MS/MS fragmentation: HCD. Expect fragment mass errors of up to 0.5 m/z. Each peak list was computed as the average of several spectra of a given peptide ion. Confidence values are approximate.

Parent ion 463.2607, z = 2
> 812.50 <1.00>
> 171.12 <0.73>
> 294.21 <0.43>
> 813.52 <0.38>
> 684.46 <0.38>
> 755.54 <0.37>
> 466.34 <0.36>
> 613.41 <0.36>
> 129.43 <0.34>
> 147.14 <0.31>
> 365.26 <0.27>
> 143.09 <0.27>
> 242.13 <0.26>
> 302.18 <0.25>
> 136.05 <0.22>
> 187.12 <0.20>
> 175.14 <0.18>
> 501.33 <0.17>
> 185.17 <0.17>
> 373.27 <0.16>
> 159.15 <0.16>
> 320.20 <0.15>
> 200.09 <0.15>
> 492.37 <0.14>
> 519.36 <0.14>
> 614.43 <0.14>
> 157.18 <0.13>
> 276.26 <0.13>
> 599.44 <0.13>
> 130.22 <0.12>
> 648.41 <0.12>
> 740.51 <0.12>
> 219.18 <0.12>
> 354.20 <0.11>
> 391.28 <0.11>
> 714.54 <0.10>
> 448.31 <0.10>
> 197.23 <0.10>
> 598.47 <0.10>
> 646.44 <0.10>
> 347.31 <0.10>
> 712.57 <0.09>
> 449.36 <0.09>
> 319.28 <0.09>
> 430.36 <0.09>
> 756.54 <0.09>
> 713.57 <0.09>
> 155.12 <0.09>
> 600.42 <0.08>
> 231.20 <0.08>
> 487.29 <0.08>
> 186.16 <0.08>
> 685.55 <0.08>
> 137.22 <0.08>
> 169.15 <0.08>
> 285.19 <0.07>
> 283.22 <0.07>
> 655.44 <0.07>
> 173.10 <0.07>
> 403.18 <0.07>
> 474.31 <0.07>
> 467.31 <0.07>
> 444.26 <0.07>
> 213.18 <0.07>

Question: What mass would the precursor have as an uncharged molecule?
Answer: The neutral mass is 924.507 Da, from (m/z − 1.00728) × 2.

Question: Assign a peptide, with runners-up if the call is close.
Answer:
  LGAAFTAFK 0.99

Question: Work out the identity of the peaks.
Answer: a2 (143.09), y1 (147.14), b2 (171.12), b3 (242.13), y2-H2O (276.26), a4 (285.19), y2 (294.21), y3-H2O (347.31), y3 (365.26), y4-H2O (448.31), y4 (466.34), y4 isotope (467.31), y5 (613.41), y6 (684.46), y6 isotope (685.55), y7 (755.54), y7 isotope (756.54), y8 (812.50), y8 isotope (813.52)